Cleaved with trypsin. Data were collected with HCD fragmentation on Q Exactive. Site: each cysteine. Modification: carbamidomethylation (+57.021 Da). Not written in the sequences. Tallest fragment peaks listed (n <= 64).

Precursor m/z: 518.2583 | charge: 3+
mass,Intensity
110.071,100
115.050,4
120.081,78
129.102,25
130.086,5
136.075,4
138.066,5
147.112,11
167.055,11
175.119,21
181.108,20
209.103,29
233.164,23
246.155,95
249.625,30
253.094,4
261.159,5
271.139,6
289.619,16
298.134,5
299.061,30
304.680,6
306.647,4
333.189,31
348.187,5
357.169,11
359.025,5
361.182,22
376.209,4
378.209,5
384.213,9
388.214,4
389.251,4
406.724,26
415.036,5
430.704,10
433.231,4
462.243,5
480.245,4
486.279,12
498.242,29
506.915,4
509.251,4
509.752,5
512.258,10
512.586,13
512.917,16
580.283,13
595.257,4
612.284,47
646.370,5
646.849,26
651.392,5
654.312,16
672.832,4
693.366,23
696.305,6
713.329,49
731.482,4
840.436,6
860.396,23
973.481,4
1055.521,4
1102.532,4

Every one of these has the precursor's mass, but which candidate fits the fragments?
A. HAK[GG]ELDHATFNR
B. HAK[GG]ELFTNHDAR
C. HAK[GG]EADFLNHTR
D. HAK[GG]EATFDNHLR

B, HAK[GG]ELFTNHDAR.

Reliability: confident
Peak labels:
- 110.071: H immonium
- 120.081: F immonium
- 175.119: y1
- 181.108: a2
- 209.103: b2
- 233.164: LF-CO internal
- 246.155: y2
- 249.625: y4++
- 253.094: HD internal
- 261.159: LF internal
- 298.134: y5-NH3++
- 306.647: y5++
- 357.169: y6++
- 361.182: y3
- 430.704: y7++
- 433.231: b3-H2O
- 462.243: b7-H2O++
- 498.242: y4
- 512.258: p-H2O+++
- 512.586: p-NH3+++
- 512.917: p-NH3+++ M+1
- 580.283: b4
- 595.257: y5-NH3
- 612.284: y5
- 654.312: b10++
- 672.832: y10++
- 693.366: b5
- 696.305: y6-NH3
- 713.329: y6
- 840.436: b6
- 860.396: y7
- 973.481: y8
- 1055.521: b8
- 1102.532: y9